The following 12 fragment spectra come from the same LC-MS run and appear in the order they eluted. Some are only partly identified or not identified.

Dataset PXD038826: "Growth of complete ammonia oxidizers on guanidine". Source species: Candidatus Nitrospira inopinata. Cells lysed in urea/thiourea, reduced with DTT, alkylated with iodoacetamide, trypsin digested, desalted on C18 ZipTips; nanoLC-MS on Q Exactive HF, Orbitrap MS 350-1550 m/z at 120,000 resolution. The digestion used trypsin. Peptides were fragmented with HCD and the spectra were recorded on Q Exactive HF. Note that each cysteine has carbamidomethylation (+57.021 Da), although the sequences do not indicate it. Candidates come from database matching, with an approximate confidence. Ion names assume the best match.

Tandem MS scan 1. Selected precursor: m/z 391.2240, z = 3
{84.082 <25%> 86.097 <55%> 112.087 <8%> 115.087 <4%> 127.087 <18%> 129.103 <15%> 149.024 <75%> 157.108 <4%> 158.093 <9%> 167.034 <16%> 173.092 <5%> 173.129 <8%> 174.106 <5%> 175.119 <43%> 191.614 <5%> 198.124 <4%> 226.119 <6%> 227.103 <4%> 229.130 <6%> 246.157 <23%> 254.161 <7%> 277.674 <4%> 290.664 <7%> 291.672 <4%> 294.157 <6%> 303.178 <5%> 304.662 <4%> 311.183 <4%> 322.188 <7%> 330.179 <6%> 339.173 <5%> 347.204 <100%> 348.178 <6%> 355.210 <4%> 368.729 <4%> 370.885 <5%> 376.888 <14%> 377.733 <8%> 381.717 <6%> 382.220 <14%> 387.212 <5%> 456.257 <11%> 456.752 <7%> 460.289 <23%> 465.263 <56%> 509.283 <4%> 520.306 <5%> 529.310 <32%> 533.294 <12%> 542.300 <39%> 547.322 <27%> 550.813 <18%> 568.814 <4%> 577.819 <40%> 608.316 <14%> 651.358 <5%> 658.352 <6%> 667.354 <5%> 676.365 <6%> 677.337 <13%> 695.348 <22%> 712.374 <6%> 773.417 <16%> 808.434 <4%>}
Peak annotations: 175.12 (y1), 246.16 (y2), 347.20 (y3), 174.11 (y3^2), 460.29 (y4), 547.32 (y5), 676.37 (y6), 773.42 (y7), 387.21 (y7^2), 465.26 (y8^2), 550.81 (y9^2), 712.37 (b6), 157.11 (y1-H2O), 158.09 (y1-NH3), 229.13 (y2-NH3), 330.18 (y3-NH3), 529.31 (y5-H2O), 658.35 (y6-H2O), 456.26 (y8-H2O^2), 456.75 (y8-NH3^2), 542.30 (y9-NH3^2), 226.12 (b2-NH3), 382.22 (b3-NH3), 191.61 (b3-NH3^2), 608.32 (b5-NH3), 304.66 (b5-NH3^2), 695.35 (b6-NH3), 348.18 (b6-NH3^2), 808.43 (b7-NH3), 173.09 (int(TA)), 227.10 (int(PE)), 254.16 (int(RP)), 86.10 (imm(L/I)), 112.09 (imm(R-NH3))
What it could be:
* AK[+43.0058]RPESLTAR, 70%
* [+43.0058]-AKRPESLTAR, 20%
Precursor neutral mass: 1170.650 Da

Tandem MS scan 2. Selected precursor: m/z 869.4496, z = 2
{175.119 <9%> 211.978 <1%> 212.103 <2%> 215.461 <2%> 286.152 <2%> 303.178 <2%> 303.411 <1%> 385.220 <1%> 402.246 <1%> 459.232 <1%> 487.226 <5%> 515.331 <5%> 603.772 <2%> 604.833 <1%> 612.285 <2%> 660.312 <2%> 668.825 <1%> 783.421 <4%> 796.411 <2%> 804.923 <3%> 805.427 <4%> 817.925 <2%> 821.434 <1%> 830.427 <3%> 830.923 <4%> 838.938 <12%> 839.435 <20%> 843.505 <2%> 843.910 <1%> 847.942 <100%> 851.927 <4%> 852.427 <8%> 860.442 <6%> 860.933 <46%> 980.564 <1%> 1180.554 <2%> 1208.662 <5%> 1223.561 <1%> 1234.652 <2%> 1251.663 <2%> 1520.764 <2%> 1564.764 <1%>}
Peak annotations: 175.12 (y1), 303.18 (y2), 402.25 (y3), 515.33 (y4), 843.51 (y7), 980.56 (y8), 1208.66 (y10), 604.83 (y10^2), 783.42 (y13^2), 1223.56 (b10), 612.29 (b10^2), 668.83 (b11^2), 286.15 (y2-NH3), 385.22 (y3-NH3), 603.77 (b10-NH3^2), 660.31 (b11-NH3^2), 860.44 (precursor-H2O^2), 860.93 (precursor-NH3^2)
What it could be:
* [+43.0058]-ESNRPMHAKELVQR, 45%
* anything else, 55%
Precursor neutral mass: 1736.885 Da

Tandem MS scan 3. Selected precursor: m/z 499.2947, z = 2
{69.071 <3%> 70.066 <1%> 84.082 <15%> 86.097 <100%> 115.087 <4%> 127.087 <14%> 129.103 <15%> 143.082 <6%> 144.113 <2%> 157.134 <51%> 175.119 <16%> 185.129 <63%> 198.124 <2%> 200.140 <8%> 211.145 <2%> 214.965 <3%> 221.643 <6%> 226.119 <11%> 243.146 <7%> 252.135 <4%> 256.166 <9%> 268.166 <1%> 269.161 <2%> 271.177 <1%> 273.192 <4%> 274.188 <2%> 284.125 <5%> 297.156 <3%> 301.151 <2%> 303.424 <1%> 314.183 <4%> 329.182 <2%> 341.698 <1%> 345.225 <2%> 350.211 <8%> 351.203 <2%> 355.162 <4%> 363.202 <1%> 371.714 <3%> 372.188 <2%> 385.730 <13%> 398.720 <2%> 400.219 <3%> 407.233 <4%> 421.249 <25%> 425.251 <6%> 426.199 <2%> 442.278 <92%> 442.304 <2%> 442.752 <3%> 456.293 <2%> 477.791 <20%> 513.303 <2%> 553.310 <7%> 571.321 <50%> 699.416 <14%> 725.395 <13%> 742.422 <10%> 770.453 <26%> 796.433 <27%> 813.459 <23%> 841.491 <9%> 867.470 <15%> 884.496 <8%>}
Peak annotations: 175.12 (y1), 274.19 (y2), 345.23 (y3), 442.28 (y4), 221.64 (y4^2), 571.32 (y5), 742.42 (y6), 371.71 (y6^2), 813.46 (y7), 407.23 (y7^2), 884.50 (y8), 442.75 (y8^2), 185.13 (b2), 256.17 (b3), 425.25 (y4-NH3), 553.31 (y5-H2O), 725.40 (y6-NH3), 363.20 (y6-NH3^2), 796.43 (y7-NH3), 398.72 (y7-NH3^2), 867.47 (y8-NH3), 157.13 (a2), 115.09 (int(AA-CO)), 143.08 (int(AA)), 243.15 (int(AK[+43.0058])), 268.17 (int(PAV)), 301.15 (int(K[+43.0058]E)), 314.18 (int(AAK[+43.0058])), 372.19 (int(AK[+43.0058]E)), 70.07 (imm(P)), 86.10 (imm(L/I))
What it could be:
* IAAK[+43.0058]EPAVR, 90%
Theoretical neutral mass: 996.5716 Da | Precursor neutral mass: 996.575 Da

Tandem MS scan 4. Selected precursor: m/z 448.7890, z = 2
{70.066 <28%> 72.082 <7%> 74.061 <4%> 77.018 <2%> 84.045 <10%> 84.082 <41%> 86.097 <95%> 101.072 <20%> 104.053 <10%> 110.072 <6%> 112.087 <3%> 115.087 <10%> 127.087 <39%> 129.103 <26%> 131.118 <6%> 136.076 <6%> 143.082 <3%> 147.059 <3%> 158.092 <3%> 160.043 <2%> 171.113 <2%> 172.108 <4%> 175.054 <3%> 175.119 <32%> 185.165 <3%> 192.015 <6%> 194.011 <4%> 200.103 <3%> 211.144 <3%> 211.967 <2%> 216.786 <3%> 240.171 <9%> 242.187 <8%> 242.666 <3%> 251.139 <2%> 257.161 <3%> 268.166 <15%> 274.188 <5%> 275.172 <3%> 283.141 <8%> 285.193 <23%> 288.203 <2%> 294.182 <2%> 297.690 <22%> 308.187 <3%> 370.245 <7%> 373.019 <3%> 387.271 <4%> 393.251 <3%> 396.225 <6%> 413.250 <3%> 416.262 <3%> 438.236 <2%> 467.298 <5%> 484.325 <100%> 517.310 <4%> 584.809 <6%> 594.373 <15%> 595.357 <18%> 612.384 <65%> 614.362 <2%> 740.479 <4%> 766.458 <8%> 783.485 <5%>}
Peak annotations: 175.12 (y1), 274.19 (y2), 387.27 (y3), 484.33 (y4), 242.67 (y4^2), 612.38 (y5), 783.49 (y6), 285.19 (b2), 413.25 (b3), 158.09 (y1-NH3), 257.16 (y2-NH3), 370.25 (y3-NH3), 467.30 (y4-NH3), 595.36 (y5-NH3), 766.46 (y6-NH3), 268.17 (b2-NH3), 396.23 (b3-NH3), 211.14 (int(PL)), 70.07 (imm(P)), 72.08 (imm(V)), 84.05 (imm(Q-NH3)), 86.10 (imm(L/I)), 101.07 (imm(Q)), 112.09 (imm(R-NH3))
What it could be:
* LK[+43.0058]QPLVR, 90%
Theoretical neutral mass: 895.5603 Da | Precursor neutral mass: 895.563 Da

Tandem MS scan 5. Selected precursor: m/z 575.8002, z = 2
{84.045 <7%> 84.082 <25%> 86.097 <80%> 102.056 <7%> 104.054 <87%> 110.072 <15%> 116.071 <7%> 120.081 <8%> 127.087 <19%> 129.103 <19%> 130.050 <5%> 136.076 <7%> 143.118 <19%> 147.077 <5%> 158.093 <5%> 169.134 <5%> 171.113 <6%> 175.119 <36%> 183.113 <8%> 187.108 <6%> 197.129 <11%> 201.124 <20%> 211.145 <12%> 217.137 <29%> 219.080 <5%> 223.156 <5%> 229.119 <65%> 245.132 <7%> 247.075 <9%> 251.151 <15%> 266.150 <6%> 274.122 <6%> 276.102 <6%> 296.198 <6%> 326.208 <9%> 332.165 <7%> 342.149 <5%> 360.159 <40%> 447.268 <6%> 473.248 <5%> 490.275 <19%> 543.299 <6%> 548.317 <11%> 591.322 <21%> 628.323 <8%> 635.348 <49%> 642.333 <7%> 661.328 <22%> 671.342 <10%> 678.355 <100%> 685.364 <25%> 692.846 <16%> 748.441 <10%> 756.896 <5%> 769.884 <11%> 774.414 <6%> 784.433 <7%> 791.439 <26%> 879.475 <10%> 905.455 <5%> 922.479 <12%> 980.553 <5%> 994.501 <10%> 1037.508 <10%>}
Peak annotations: 175.12 (y1), 490.28 (y4), 591.32 (y5), 678.36 (y6), 791.44 (y7), 922.48 (y8), 1037.51 (y9), 229.12 (b2), 360.16 (b3), 473.25 (b4), 661.33 (b6), 158.09 (y1-NH3), 774.41 (y7-NH3), 905.46 (y8-NH3), 342.15 (b3-H2O), 201.12 (a2), 332.17 (a3), 217.14 (int(MI-CO)), 219.08 (int(DM-CO)), 245.13 (int(MI)), 247.08 (int(DM)), 86.10 (imm(L/I)), 104.05 (imm(M))
What it could be:
* IDMISTGSK[+43.0058]R, 85%
* anything else, 15%
Theoretical neutral mass: 1149.5812 Da | Precursor neutral mass: 1149.586 Da

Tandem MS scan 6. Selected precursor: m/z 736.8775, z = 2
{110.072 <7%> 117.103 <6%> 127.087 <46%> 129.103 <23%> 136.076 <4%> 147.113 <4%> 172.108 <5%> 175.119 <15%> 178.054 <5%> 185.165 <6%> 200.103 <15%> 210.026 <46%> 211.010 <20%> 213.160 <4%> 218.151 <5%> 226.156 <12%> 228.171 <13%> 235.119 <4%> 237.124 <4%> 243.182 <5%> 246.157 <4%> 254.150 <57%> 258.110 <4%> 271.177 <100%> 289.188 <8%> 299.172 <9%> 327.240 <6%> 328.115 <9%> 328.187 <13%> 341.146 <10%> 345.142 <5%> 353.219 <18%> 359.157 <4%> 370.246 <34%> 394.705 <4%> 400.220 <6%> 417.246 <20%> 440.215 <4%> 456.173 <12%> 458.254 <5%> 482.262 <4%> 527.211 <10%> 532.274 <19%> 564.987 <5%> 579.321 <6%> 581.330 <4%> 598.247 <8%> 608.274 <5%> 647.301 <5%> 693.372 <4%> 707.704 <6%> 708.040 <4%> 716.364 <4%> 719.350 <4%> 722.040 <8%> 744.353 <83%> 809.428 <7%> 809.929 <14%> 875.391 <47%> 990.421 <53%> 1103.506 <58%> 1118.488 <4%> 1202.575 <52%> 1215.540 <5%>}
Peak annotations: 147.11 (y1), 218.15 (y2), 289.19 (y3), 417.25 (y4), 532.27 (y5), 647.30 (y6), 744.35 (y7), 875.39 (y8), 990.42 (y9), 1103.51 (y10), 1202.58 (y11), 271.18 (b2), 370.25 (b3), 129.10 (y1-H2O), 400.22 (y4-NH3), 254.15 (b2-NH3), 353.22 (b3-NH3), 581.33 (b5-NH3), 809.43 (b7-NH3), 243.18 (a2), 172.11 (int(QA-CO)), 185.17 (int(VL-CO)), 200.10 (int(QA)), 213.16 (int(VL)), 328.12 (int(PDD)), 328.19 (int(VLD)), 456.17 (int(PDDQ)), 527.21 (int(PDDQA)), 598.25 (int(PDDQAA))
What it could be:
* VK[+43.0058]VLDMPDDQAAK, 90%
Theoretical neutral mass: 1471.7341 Da | Precursor neutral mass: 1471.740 Da

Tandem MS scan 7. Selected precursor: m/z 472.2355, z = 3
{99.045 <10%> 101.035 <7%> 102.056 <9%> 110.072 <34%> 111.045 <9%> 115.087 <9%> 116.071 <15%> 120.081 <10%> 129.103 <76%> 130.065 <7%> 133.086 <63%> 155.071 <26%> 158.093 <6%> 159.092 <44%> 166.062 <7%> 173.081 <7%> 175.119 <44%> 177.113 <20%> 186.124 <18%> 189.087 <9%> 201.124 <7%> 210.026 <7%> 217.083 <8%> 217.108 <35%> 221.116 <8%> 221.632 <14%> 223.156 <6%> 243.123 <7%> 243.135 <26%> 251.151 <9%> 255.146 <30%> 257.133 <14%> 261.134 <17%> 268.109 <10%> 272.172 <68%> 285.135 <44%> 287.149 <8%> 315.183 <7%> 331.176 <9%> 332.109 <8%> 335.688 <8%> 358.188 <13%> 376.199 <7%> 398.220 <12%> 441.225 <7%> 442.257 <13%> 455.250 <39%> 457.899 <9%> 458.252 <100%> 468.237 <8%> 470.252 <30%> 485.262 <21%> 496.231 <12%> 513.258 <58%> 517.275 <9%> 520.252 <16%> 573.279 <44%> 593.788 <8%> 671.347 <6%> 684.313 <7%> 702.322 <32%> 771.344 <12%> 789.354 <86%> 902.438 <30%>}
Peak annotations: 175.12 (y1), 272.17 (y2), 458.25 (y3), 573.28 (y4), 702.32 (y5), 789.35 (y6), 902.44 (y7), 520.25 (y8^2), 593.79 (y9^2), 101.04 (b1), 376.20 (b3), 513.26 (b4), 257.13 (b4^2), 158.09 (y1-NH3), 255.15 (y2-NH3), 441.23 (y3-NH3), 221.12 (y3-NH3^2), 684.31 (y5-H2O), 771.34 (y6-H2O), 358.19 (b3-H2O), 496.23 (b4-NH3), 485.26 (a4), 189.09 (int(SE-CO)), 201.12 (int(LS)), 217.08 (int(SE)), 223.16 (int(HL-CO)), 251.15 (int(HL)), 285.14 (int(FH)), 332.11 (int(SED)), 398.22 (int(FHL)), 102.06 (imm(E)), 110.07 (imm(H)), 120.08 (imm(F)), 159.09 (imm(W))
What it could be:
* [+43.0058]-GKFHLSEDWPR, 85%
* anything else, 15%
Theoretical neutral mass: 1413.6789 Da | Precursor neutral mass: 1413.685 Da

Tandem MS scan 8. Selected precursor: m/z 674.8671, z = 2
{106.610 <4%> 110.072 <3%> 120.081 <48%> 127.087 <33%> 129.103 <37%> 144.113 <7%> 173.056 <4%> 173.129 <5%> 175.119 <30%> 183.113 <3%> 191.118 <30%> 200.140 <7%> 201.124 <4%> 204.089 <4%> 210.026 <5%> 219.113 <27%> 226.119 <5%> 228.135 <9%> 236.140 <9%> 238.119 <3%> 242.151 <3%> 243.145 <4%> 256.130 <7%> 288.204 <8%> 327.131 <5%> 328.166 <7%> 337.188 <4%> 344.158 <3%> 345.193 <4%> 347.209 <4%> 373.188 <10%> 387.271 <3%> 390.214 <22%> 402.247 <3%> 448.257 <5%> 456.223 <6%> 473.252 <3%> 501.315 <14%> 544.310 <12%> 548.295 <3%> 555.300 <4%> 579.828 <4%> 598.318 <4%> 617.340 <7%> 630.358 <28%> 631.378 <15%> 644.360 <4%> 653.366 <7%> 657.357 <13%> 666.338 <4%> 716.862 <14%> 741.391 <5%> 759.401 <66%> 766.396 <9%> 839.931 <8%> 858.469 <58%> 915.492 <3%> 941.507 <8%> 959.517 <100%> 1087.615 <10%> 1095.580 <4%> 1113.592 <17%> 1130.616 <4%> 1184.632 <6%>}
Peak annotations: 175.12 (y1), 288.20 (y2), 387.27 (y3), 501.32 (y4), 630.36 (y5), 759.40 (y6), 858.47 (y7), 959.52 (y8), 1130.62 (y9), 219.11 (b2), 390.21 (b3), 741.39 (y6-H2O), 941.51 (y8-H2O), 1113.59 (y9-NH3), 1184.63 (y10-NH3), 373.19 (b3-NH3), 473.25 (b4-H2O), 191.12 (a2), 173.13 (int(TV-CO)), 183.11 (int(TV-H2O)), 201.12 (int(TV)), 243.15 (int(AK[+43.0058])), 120.08 (imm(F))
What it could be:
* FAK[+43.0058]TVEENVLR, 85%
* anything else, 15%
Theoretical neutral mass: 1347.7147 Da | Precursor neutral mass: 1347.720 Da

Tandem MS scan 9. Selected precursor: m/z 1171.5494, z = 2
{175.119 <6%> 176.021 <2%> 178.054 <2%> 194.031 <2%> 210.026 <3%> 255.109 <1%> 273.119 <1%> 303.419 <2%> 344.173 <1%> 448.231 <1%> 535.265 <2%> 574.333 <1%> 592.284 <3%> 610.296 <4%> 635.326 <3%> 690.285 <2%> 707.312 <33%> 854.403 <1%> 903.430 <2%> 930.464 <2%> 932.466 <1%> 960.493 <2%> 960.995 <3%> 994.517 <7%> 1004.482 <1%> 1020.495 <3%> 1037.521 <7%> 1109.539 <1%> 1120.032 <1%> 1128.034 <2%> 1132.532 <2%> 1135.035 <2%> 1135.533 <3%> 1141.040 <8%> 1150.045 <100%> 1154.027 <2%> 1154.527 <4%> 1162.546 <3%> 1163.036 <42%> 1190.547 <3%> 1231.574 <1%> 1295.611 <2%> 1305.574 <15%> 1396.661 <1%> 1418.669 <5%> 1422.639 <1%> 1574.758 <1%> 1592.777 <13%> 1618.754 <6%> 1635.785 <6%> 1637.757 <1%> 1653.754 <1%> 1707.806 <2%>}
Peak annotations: 175.12 (y1), 448.23 (y3), 535.27 (y4), 1037.52 (y8), 1635.79 (y14), 273.12 (b3), 592.28 (b5), 707.31 (b6), 903.43 (b8), 1004.48 (b9), 1190.55 (b11), 1305.57 (b12), 1418.67 (b13), 344.17 (y2-NH3), 1020.50 (y8-NH3), 1135.53 (y9-NH3), 1422.64 (y12-NH3), 1618.75 (y14-NH3), 255.11 (b3-H2O), 690.29 (b6-NH3), 1162.55 (precursor-H2O^2), 1163.04 (precursor-NH3^2)
What it could be:
* GSQYRDPVTGEDISMK[+43.0058]SSWR, 85%
* anything else, 15%
Theoretical neutral mass: 2341.0757 Da | Precursor neutral mass: 2341.084 Da

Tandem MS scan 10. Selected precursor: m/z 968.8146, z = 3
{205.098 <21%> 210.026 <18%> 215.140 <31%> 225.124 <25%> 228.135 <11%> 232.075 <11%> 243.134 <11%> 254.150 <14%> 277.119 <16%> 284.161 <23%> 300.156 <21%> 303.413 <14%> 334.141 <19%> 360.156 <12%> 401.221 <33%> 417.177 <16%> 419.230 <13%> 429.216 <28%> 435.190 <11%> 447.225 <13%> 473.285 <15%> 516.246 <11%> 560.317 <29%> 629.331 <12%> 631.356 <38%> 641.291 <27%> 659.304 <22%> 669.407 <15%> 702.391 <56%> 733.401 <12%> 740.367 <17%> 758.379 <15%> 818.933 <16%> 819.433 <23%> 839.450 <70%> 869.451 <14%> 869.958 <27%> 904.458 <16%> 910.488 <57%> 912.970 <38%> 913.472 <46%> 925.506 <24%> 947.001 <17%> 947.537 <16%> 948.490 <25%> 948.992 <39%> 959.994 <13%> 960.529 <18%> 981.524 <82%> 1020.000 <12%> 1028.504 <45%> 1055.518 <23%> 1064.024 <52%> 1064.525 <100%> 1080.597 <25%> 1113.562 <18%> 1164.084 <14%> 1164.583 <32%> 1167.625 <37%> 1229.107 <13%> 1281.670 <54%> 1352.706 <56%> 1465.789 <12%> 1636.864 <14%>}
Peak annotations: 473.29 (y4), 560.32 (y5), 631.36 (y6), 702.39 (y7), 839.45 (y8), 910.49 (y9), 981.52 (y10), 1080.60 (y11), 1167.63 (y12), 1281.67 (y13), 1352.71 (y14), 1465.79 (y15), 733.40 (y15^2), 1636.86 (y17), 818.93 (y17^2), 869.45 (y18^2), 912.97 (y19^2), 948.49 (y20^2), 1028.50 (y21^2), 1064.02 (y22^2), 1113.56 (y23^2), 1164.08 (y24^2), 243.13 (b2), 300.16 (b3), 447.23 (b4), 904.46 (y19-NH3^2), 1020.00 (y21-NH3^2), 1055.52 (y22-NH3^2), 225.12 (b2-H2O), 429.22 (b4-H2O), 659.30 (b6-H2O), 758.38 (b7-H2O), 215.14 (a2), 419.23 (a4), 205.10 (int(GF)), 228.14 (int(NL)), 232.08 (int(AC)), 277.12 (int(FE)), 334.14 (int(GFE)), 435.19 (int(GFET)), 819.43 (y17^2+i), 869.96 (y18^2+i), 913.47 (y19^2+i), 948.99 (y20^2+i), 1064.53 (y22^2+i), 1164.58 (y24^2+i)
What it could be:
* ELGFETVACASTGNLANSVAAHAASANLR with an M+2 precursor, 99%
Theoretical neutral mass: 2901.4039 Da | Precursor neutral mass: 2903.422 Da (M+2 peak)

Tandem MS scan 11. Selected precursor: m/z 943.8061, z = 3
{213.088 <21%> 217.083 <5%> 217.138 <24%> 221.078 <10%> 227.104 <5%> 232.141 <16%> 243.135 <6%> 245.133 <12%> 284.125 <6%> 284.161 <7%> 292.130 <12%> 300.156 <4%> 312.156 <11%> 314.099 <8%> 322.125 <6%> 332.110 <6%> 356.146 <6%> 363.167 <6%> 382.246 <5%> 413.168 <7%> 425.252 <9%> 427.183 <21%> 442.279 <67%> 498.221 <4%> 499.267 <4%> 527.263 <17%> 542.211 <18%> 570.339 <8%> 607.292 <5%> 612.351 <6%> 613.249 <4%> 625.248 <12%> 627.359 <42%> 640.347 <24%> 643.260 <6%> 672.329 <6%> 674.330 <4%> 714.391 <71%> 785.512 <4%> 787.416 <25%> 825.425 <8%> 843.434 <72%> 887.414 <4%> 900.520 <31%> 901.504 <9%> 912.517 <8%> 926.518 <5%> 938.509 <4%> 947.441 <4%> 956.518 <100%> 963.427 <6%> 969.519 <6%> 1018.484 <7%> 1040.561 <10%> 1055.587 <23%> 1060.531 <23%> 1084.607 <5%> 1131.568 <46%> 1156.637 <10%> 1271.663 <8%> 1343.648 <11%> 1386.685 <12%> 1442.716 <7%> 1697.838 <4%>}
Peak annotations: 232.14 (y2), 442.28 (y4), 570.34 (y5), 627.36 (y6), 714.39 (y7), 843.43 (y8), 956.52 (y9), 1055.59 (y10), 1156.64 (y11), 1271.66 (y12), 1386.69 (y13), 1697.84 (y16), 527.26 (b4), 640.35 (b5), 787.42 (b6), 1060.53 (b8), 1131.57 (b9), 1343.65 (b11), 672.33 (b11^2), 1442.72 (b12), 887.41 (b15^2), 425.25 (y4-NH3), 825.43 (y8-H2O), 938.51 (y9-H2O), 499.27 (a4), 612.35 (a5), 213.09 (int(PD)), 217.08 (int(DT)), 243.14 (int(LE)), 284.13 (int(APD)), 312.16 (int(PDV)), 314.10 (int(DDT-H2O)), 332.11 (int(DDT)), 427.18 (int(PDVD)), 542.21 (int(PDVDD)), 643.26 (int(PDVDDT))
What it could be:
* IFEHIFLCAPDVDDTVLESGQPLGR with an M+1 precursor, 99%
Theoretical neutral mass: 2827.3851 Da | Precursor neutral mass: 2828.396 Da (M+1 peak)

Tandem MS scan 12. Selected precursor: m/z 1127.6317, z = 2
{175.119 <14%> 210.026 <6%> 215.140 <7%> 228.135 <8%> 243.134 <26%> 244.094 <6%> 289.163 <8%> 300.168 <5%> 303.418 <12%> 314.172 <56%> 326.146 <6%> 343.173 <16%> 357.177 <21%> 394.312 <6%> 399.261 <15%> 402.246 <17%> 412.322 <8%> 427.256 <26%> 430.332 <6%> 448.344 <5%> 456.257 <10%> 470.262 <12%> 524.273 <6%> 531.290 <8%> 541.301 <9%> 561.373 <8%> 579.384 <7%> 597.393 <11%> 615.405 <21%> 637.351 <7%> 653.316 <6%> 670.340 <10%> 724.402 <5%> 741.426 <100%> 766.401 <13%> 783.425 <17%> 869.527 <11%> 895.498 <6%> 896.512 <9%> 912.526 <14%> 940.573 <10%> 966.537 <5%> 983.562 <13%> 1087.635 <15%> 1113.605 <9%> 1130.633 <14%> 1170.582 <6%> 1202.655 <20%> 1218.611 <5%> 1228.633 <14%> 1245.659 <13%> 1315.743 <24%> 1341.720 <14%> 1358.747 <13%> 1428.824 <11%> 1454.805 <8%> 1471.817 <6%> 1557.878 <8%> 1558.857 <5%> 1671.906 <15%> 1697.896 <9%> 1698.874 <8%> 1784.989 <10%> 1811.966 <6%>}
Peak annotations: none made
What it could be: unknown
Precursor neutral mass: 2253.249 Da